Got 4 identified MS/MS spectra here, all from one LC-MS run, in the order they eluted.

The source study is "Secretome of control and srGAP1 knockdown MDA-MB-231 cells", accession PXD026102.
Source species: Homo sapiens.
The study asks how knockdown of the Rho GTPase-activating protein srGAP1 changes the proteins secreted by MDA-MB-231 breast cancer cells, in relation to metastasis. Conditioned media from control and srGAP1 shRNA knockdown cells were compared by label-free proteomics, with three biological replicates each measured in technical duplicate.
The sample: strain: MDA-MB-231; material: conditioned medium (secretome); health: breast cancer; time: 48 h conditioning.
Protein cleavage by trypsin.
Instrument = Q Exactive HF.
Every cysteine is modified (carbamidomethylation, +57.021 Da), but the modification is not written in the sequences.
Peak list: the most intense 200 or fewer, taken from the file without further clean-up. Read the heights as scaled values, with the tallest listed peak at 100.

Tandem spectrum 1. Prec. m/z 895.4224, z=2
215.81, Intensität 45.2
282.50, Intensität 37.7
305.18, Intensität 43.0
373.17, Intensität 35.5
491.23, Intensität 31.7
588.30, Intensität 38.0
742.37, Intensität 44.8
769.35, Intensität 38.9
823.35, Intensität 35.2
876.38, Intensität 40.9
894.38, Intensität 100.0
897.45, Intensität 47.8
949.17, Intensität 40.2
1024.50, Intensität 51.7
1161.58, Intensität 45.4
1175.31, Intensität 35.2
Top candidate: ATCAPQHGAPGPGPADASK
Estimated confidence: 90%
PTMs: only the fixed ones; Chemical formula: C74H116N24O26S; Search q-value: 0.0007; From protein: Filamin-A (FLNA, P21333); Protein positions: 2541-2559; Observed mass: 1788.830 Da; Order taken from the database: A1-Q6, A9-G11, P12-G13, P14-D16, A17-K19
Peak labels: y3 at 305.18; y6 at 588.30; y8 at 742.37; y12 at 1024.50; y13 at 1161.58; b8 at 823.35; b9-H2O at 876.38; int(PQHGA) at 491.23

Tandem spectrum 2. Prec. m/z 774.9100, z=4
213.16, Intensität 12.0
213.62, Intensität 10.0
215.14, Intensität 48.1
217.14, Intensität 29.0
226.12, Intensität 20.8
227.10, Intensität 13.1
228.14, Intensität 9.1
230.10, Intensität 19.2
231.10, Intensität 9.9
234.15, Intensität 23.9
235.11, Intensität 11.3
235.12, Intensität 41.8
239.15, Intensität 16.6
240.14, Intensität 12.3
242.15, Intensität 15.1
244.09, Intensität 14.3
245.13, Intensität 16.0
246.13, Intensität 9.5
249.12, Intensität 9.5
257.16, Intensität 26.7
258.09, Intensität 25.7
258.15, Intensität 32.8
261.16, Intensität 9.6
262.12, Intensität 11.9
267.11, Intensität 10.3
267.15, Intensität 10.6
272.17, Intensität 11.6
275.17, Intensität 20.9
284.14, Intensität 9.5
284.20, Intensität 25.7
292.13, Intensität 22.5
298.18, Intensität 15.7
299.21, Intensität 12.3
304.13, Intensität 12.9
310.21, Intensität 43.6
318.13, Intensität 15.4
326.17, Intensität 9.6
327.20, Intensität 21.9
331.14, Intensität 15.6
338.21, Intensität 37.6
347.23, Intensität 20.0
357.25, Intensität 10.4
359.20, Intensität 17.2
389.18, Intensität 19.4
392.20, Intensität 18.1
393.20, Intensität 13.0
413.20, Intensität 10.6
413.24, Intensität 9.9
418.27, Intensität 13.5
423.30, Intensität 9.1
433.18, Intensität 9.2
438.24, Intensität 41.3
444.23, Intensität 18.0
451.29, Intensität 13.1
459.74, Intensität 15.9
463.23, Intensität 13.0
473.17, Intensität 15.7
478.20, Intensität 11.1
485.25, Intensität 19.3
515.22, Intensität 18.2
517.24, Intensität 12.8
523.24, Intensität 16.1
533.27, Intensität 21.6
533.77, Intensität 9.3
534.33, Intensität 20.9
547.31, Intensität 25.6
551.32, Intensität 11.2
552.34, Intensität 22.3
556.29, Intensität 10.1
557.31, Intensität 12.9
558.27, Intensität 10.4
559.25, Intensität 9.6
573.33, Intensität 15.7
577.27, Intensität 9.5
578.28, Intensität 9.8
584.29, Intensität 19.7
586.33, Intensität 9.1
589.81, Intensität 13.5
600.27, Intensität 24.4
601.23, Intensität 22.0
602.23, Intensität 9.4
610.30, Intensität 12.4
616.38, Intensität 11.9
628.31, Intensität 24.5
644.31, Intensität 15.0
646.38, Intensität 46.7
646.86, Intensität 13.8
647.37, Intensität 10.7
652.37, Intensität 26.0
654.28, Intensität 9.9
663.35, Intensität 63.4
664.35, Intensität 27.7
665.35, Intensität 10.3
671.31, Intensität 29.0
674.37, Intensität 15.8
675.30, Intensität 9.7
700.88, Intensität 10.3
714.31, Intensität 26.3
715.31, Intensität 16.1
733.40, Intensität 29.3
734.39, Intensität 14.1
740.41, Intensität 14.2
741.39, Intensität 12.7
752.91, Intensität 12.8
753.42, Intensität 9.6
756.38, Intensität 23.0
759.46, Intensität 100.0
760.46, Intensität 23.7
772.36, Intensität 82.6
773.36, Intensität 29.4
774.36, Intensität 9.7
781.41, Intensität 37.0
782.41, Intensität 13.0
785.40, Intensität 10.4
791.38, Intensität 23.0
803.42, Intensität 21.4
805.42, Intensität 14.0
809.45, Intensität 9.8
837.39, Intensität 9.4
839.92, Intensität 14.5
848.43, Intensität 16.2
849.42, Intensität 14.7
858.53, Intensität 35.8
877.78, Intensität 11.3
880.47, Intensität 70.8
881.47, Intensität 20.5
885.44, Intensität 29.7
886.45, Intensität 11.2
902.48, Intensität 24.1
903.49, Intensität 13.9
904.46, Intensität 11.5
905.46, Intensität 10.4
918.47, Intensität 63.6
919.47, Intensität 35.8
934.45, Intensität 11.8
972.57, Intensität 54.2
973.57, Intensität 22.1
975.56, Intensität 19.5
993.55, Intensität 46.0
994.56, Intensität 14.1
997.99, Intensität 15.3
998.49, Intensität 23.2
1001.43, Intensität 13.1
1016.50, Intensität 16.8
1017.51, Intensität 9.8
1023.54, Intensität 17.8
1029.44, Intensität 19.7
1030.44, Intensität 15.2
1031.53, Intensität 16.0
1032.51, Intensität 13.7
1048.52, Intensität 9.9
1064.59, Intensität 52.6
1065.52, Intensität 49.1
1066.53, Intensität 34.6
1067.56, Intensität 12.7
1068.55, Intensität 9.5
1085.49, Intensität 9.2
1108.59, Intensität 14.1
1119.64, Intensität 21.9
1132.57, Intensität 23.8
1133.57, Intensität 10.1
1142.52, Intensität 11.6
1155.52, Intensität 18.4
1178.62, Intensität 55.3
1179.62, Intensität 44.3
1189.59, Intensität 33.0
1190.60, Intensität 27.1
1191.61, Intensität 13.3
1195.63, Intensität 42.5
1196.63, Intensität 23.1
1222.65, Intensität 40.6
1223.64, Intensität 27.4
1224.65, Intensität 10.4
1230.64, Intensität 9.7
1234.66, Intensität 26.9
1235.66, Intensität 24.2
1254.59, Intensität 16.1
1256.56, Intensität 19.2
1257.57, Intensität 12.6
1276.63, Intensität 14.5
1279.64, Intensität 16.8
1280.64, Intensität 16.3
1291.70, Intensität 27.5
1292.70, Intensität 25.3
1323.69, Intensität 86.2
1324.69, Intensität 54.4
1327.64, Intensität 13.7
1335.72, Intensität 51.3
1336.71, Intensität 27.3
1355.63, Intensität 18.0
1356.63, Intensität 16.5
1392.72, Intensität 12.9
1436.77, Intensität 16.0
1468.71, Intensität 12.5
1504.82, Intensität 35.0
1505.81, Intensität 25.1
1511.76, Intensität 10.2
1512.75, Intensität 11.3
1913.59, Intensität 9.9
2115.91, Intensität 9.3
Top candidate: [Gln->pyro-Glu]-QLLLTADDRVNPCIGGVILFHETLYQK
Estimated confidence: 99%
PTMs: cyclisation to pyroglutamate on the N-terminus; Chemical formula: C140H222N36O41S; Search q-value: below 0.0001; From protein: Fructose-bisphosphate aldolase A (ALDOA, P04075); Protein positions: 61-87; Observed mass: 3095.611 Da; Order taken from the database: Q1-L2, A6-V10, P12-C13, G15-V17, Q26-K27
Peak labels: y2 at 275.17; y3 at 438.24; y4 at 551.32; y5 at 652.37; y6 at 781.41; y7 at 918.47; y7^2 at 459.74; y8 at 1065.52; y8^2 at 533.27; y9 at 1178.62; y9^2 at 589.81; y10 at 1291.70; y13 at 1504.82; y13^2 at 752.91; y14^2 at 809.45; y23^2 at 1323.69; y25^2 at 1436.77; b3 at 338.21; b4 at 451.29; b5 at 552.34; b10 at 1108.59; b11 at 1222.65; y2-H2O at 257.16; y2-NH3 at 258.15; y8-NH3 at 1048.52; y15-H2O^2 at 880.47; b5-H2O at 534.33; a3 at 310.21; a4 at 423.30; int(IGG) at 228.14; int(IGGV) at 327.20; int(CIG) at 331.14; int(DRVN) at 485.25; int(FHET) at 515.22; int(PCIGGV) at 584.29; y8^2 13C at 533.77; y13^2 13C at 753.42; y6 13C at 782.41; y7 13C at 919.47; y8 13C at 1066.53; y9 13C at 1179.62; b11 13C at 1223.64; b11 13C2 at 1224.65; y10 13C at 1292.70
Likely co-fragmented peptide: LTTDFNVIVEALSK [z=2] - b2 at 215.14; y2 at 234.15; y3 at 347.23; y4 at 418.27; y5 at 547.31; b5 at 578.28; y6 at 646.38; y7 at 759.46; y8 at 858.53; y9 at 972.57; y10 at 1119.64; y11 at 1234.66; y12 at 1335.72

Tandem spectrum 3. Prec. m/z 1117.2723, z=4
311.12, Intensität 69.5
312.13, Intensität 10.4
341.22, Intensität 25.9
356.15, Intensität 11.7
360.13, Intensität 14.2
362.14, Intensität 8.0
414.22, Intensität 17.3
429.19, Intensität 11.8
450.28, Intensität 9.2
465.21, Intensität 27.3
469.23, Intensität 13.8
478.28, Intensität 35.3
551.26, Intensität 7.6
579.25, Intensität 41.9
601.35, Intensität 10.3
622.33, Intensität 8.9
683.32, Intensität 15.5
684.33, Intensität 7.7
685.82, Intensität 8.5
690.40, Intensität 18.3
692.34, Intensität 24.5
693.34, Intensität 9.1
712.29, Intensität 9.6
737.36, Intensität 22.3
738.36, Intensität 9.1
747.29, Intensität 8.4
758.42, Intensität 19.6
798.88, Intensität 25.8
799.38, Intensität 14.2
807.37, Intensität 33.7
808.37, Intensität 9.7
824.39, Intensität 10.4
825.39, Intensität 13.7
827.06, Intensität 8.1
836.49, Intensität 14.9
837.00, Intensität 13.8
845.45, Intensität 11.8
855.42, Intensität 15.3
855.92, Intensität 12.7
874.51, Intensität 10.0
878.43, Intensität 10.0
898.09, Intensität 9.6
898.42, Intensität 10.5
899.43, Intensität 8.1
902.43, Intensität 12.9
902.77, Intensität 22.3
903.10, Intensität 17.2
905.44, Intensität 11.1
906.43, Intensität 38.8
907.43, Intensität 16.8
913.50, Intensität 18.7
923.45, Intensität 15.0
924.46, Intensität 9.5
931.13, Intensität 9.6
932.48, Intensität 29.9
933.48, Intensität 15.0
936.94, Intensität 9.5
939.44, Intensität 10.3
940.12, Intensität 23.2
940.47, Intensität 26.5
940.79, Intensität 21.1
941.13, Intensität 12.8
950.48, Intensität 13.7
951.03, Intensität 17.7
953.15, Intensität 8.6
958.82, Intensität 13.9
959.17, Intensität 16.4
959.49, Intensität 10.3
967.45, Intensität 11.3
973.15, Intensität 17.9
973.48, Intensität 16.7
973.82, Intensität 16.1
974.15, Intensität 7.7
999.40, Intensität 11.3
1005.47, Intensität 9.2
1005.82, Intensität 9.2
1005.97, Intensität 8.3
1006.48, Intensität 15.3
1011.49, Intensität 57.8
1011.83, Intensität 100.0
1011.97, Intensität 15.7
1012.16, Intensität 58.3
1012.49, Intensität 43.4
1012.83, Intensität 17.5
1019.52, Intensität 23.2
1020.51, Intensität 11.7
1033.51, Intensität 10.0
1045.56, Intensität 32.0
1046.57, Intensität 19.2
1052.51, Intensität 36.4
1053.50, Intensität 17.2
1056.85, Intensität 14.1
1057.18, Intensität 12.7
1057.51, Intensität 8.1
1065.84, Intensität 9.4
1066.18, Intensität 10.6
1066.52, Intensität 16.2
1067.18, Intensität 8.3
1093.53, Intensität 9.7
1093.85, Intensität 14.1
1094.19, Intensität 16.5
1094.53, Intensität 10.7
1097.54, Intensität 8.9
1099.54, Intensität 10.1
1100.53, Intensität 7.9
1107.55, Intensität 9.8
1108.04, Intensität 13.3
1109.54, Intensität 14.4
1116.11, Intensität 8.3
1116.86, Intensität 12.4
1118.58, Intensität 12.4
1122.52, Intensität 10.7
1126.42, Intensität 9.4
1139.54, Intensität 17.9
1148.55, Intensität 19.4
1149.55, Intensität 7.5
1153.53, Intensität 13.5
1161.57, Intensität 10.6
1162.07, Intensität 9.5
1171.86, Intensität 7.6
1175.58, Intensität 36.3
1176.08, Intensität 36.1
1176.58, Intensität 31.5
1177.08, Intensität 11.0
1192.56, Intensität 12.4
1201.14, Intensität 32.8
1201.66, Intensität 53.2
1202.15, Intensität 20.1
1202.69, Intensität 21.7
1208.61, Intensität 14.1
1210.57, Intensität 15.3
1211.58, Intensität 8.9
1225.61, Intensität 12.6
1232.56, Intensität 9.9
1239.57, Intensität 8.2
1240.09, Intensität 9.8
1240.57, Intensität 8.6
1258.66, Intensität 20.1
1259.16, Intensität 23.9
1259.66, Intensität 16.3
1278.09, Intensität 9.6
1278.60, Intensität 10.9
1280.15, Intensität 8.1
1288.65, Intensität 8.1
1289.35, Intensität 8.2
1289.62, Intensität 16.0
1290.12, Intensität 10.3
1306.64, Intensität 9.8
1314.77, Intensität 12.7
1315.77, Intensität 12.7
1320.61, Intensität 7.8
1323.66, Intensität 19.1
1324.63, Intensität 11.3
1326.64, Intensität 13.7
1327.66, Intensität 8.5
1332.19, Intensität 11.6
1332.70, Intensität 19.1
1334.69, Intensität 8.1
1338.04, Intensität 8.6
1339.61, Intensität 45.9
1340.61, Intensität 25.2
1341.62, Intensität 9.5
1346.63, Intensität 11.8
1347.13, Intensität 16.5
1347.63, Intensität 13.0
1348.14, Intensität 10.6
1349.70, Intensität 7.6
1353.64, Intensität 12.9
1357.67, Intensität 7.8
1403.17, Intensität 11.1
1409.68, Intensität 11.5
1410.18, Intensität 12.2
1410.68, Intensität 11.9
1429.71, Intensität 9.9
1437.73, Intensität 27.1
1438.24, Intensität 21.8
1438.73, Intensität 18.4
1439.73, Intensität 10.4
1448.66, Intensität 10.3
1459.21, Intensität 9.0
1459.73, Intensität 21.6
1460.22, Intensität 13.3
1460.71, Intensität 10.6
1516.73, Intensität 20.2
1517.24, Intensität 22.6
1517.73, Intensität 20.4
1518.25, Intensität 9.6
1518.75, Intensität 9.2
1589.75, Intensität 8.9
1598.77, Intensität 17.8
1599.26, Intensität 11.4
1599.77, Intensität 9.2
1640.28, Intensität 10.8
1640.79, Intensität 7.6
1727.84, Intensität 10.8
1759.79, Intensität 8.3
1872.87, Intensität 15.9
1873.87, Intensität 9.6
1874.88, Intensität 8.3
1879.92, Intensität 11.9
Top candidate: NIIHGSDSVESAEKEIGLWFHPEELVDYTSCAQNWIYE
Estimated confidence: 99%
PTMs: only the fixed ones; Chemical formula: C200H289N49O66S; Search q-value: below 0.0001; From protein: Nucleoside diphosphate kinase A (NME1, P15531); Protein positions: 115-152; Observed mass: 4465.060 Da; Order taken from the database: N1-I3, G5-S6, K14-E15, G17-L18, F20-H21, P22-E24, S30-I36, Y37-E38
Peak labels: y2 at 311.12; b3 at 341.22; b4 at 478.28; b6 at 622.33; b7 at 737.36; b8 at 824.39; b9 at 923.45; b10 at 1052.51; b11 at 1139.54; b12 at 1210.57; b13 at 1339.61; b15^2 at 798.88; b16^2 at 855.42; b18 at 1879.92; b19^2 at 1033.51; b21^2 at 1175.58; b24^3 at 902.43; b25^2 at 1409.68; b25^3 at 940.12; b26^2 at 1459.21; b26^3 at 973.15; b27^2 at 1516.73; b27^3 at 1011.49; b28^3 at 1065.84; b29^3 at 1099.54; b8-NH3 at 807.37; b9-H2O at 905.44; b9-NH3 at 906.43; b12-H2O at 1192.56; b28-NH3^2 at 1589.75; b29-NH3^2 at 1640.28; a4 at 450.28; int(PEE) at 356.15; int(CAQ) at 360.13; int(NWI) at 414.22; int(QNW) at 429.19; int(PEEL) at 469.23; int(PEELVD) at 683.32; y2 13C at 312.13; int(PEELVD) 13C at 684.33; b7 13C at 738.36; b15^2 13C at 799.38; b8-NH3 13C at 808.37; b16^2 13C at 855.92; b24^3 13C at 902.77; b24^3 13C2 at 903.10; b9-NH3 13C at 907.43; b9 13C at 924.46; b26^3 13C at 973.48; b26^3 13C2 at 973.82; b26^3 13C3 at 974.15; b27^3 13C at 1011.83; b27^3 13C2 at 1012.16; b27^3 13C3 at 1012.49; b28^3 13C at 1066.18; b28^3 13C2 at 1066.52; b21^2 13C at 1176.08; b21^2 13C2 at 1176.58; b21^2 13C3 at 1177.08; b13 13C at 1340.61; b13 13C2 at 1341.62; b25^2 13C at 1410.18; b25^2 13C2 at 1410.68; b26^2 13C at 1459.73; b26^2 13C2 at 1460.22; b26^2 13C3 at 1460.71; b27^2 13C at 1517.24; b29-NH3^2 13C at 1640.79

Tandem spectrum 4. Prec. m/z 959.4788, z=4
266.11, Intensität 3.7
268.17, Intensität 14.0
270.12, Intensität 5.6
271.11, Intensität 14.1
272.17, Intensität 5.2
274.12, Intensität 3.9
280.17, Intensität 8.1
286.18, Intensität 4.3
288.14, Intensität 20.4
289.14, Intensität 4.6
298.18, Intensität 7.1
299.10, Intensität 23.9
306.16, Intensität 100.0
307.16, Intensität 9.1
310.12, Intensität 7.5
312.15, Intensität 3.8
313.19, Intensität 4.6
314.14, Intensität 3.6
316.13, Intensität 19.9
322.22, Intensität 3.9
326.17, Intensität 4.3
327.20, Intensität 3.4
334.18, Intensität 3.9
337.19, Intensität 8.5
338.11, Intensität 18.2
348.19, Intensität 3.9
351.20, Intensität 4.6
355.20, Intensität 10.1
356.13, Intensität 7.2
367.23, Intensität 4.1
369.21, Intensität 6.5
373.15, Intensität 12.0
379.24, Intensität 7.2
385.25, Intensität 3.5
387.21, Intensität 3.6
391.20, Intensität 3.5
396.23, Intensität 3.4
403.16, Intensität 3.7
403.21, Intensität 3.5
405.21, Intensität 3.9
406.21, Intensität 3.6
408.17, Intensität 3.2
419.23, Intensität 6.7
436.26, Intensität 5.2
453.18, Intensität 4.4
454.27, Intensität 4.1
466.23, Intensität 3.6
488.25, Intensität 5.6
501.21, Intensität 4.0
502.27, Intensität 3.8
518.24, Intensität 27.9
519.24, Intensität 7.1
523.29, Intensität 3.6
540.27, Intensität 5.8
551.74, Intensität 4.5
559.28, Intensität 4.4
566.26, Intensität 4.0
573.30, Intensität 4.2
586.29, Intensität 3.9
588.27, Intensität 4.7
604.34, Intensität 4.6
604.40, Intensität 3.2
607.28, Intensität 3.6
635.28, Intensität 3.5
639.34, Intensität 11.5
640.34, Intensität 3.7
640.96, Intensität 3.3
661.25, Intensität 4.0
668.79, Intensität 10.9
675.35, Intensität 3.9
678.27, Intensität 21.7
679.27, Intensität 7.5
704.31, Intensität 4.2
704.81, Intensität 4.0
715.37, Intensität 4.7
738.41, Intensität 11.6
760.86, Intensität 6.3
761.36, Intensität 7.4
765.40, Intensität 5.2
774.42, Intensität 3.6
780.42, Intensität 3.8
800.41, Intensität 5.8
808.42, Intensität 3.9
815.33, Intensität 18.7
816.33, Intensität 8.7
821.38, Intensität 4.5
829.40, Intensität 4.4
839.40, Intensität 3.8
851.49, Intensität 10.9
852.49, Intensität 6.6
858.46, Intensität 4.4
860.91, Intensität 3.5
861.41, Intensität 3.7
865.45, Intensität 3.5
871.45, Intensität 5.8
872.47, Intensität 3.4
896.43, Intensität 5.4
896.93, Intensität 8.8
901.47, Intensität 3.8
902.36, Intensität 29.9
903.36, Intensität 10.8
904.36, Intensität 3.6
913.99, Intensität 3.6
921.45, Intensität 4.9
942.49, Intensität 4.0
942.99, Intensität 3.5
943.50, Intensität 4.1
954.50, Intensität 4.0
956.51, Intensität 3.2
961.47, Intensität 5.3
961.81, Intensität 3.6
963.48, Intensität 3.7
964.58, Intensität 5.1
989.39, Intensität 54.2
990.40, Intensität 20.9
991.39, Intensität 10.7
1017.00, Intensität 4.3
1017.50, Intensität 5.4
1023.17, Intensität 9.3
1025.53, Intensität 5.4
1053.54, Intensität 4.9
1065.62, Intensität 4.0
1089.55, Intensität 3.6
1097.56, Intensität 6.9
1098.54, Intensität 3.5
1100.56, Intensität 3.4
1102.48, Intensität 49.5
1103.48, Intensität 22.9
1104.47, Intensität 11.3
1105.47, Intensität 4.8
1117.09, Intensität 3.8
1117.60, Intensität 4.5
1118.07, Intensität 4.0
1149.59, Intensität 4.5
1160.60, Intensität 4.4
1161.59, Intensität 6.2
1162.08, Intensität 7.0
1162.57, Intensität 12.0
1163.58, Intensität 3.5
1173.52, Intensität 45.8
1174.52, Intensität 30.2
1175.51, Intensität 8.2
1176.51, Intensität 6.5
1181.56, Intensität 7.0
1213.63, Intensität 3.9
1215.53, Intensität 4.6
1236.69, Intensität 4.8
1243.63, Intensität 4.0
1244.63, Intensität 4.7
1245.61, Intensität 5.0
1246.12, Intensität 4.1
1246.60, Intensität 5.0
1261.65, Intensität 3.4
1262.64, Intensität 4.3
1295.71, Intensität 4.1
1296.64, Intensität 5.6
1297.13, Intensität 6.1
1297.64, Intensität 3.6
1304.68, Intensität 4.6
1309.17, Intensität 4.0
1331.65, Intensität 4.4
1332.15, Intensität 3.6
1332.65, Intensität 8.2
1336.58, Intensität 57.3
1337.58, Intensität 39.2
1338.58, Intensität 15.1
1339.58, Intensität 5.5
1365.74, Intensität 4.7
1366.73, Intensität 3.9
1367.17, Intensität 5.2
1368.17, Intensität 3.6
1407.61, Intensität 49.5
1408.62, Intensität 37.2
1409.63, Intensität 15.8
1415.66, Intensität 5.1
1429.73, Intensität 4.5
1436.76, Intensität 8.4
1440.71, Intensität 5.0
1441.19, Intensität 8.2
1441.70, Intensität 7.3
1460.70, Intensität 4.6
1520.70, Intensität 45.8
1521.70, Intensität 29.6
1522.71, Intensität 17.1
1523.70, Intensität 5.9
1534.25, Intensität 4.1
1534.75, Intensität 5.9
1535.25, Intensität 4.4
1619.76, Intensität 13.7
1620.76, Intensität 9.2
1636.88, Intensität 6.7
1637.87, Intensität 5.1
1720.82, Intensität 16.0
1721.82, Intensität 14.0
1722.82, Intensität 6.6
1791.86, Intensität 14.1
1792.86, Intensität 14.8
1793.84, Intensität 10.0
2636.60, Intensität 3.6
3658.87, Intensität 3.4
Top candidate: WEGPLSVSVFAATKEEAQLATVLAYALSSHCPDMR
Estimated confidence: 99%
PTMs: only the fixed ones; Chemical formula: C170H264N44O53S2; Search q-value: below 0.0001; From protein: Beta-1,4-glucuronyltransferase 1 (B4GAT1, O43505); Protein positions: 116-150; Observed mass: 3833.886 Da; Order taken from the database: W1-E2, P4-V9, E15-A17, Q18-L19, P32-D33, M34-R35
Peak labels: y2 at 306.16; y4 at 518.24; y5 at 678.27; y6 at 815.33; y6^2 at 408.17; y7 at 902.36; y8 at 989.39; y9 at 1102.48; y9^2 at 551.74; y10 at 1173.52; y11 at 1336.58; y11^2 at 668.79; y12 at 1407.61; y12^2 at 704.31; y13 at 1520.70; y13^2 at 760.86; y14 at 1619.76; y15 at 1720.82; y15^2 at 860.91; y16 at 1791.86; y16^2 at 896.43; y18^2 at 1017.00; y21^2 at 1181.56; y22^2 at 1245.61; y24^2 at 1331.65; y25^2 at 1367.17; y26^2 at 1440.71; b2 at 316.13; b3 at 373.15; b12 at 1244.63; y4-NH3 at 501.21; y5-NH3 at 661.25; b22-NH3^2 at 1149.59; a2 at 288.14; int(GPL) at 268.17; int(PLS-H2O) at 280.17; int(VSV) at 286.18; int(PLS) at 298.18; int(AQL) at 313.19; int(SVF) at 334.18; int(LAY) at 348.19; int(GPLS) at 355.20; int(LATV) at 385.25; int(FAAT) at 391.20; int(SVFA) at 405.21; int(LAYA) at 419.23; a2 13C at 289.14; y2 13C at 307.16; y4 13C at 519.24; y5 13C at 679.27; y12^2 13C at 704.81; y13^2 13C at 761.36; y6 13C at 816.33; y15^2 13C at 861.41; y16^2 13C at 896.93; y7 13C at 903.36; y7 13C2 at 904.36; y8 13C at 990.40; y18^2 13C at 1017.50; y9 13C at 1103.48; y9 13C2 at 1104.47; y9 13C3 at 1105.47; y10 13C at 1174.52; y22^2 13C at 1246.12; y24^2 13C at 1332.15; y24^2 13C2 at 1332.65; y11 13C at 1337.58; y11 13C2 at 1338.58; y11 13C3 at 1339.58; y12 13C at 1408.62; y12 13C2 at 1409.63; y13 13C at 1521.70; y13 13C2 at 1522.71; y13 13C3 at 1523.70; y14 13C at 1620.76; y15 13C at 1721.82; y15 13C2 at 1722.82; y16 13C at 1792.86